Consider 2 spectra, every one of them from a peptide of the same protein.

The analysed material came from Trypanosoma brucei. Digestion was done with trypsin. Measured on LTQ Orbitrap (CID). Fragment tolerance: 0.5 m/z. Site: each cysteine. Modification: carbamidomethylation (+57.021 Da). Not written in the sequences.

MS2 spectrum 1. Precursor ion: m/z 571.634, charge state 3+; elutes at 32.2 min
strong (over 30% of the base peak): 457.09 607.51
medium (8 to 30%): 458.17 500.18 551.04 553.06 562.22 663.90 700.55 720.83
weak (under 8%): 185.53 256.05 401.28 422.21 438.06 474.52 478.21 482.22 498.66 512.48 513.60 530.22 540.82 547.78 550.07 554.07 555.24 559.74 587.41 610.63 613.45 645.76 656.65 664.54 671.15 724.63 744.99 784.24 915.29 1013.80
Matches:
* DSALLLEDRLGEPER (0.99)
Annotated peaks: 607.51: y10++, 663.90: y11++, 720.83: y12++, 551.04: y9++, 500.18: b5, 700.55: y6, 482.22: b5-H2O, 530.22: y4, 401.28: y3, 587.41: y5, 256.05: b3-H2O, 613.45: b6

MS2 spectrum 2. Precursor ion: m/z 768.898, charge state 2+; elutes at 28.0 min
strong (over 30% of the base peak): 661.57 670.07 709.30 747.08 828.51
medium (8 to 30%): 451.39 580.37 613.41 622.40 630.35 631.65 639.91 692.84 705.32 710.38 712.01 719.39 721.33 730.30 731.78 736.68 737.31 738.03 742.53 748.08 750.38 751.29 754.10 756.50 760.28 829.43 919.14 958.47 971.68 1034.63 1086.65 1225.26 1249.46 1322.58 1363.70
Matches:
* VVPNRFDEEYIR (0.99)
Annotated peaks: 709.30: y5, 828.51: b7, 670.07: y10++, 1249.46: b10, 1086.65: b9, 829.43: b7 M+1, 580.37: y4, 710.38: y5 M+1, 760.28: precursor-H2O++, 451.39: y3, 719.39: y11++, 971.68: y7

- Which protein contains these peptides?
  Paraflagellar rod component (25N14.185, Q586J7).

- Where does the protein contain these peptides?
  VVPNRFDEEYIR (25-36), DSALLLEDRLGEPER (151-165).

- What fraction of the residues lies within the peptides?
  Together they cover 27 out of 329 residues (8%).